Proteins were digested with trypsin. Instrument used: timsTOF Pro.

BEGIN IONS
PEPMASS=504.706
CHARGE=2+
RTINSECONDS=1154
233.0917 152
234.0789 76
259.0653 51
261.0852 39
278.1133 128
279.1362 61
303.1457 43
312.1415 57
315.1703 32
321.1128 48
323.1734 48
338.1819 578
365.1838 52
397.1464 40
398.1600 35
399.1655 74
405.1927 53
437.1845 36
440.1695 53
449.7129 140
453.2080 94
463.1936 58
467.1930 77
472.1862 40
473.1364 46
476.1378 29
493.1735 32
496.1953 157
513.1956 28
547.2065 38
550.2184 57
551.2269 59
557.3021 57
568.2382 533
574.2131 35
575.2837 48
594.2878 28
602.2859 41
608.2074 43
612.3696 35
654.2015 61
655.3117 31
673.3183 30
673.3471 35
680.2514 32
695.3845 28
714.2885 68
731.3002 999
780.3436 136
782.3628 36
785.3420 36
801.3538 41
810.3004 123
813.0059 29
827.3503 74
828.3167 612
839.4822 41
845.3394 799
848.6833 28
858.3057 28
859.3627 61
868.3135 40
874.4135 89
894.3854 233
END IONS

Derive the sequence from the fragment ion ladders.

The precursor has m/z 504.706 and charge 2+, which gives a neutral mass of 1007.397 Da.

Start at 19.018 (water plus a proton) and follow the y series from the C-terminus:
y2 338.1819: +319.1641 = a gap, perhaps R + Y
y3 453.2080: +115.0261 = D
y4 568.2382: +115.0302 = D
y5 731.3002: +163.0620 = Y
y6 845.3394: +114.0392 = N
Going from the last y ion to the whole peptide (MH+): 163.07 = Y

Reading, N- to C-terminus: YNYDD[gap 319.1641] (unresolved stretches are given as masses).

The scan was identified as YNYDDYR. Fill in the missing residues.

Gap 319.1641 -> YR (319.164)
Calculated mass 1007.398 Da; observed 1007.397 Da.

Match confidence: 99%
Matched peaks:
261.0852: b2-NH3
278.1133: b2
338.1819: y2
453.2080: y3
496.1953: p-NH3²⁺
550.2184: y4-H2O
568.2382: y4
654.2015: b5-NH3
731.3002: y5
828.3167: y6-NH3
845.3394: y6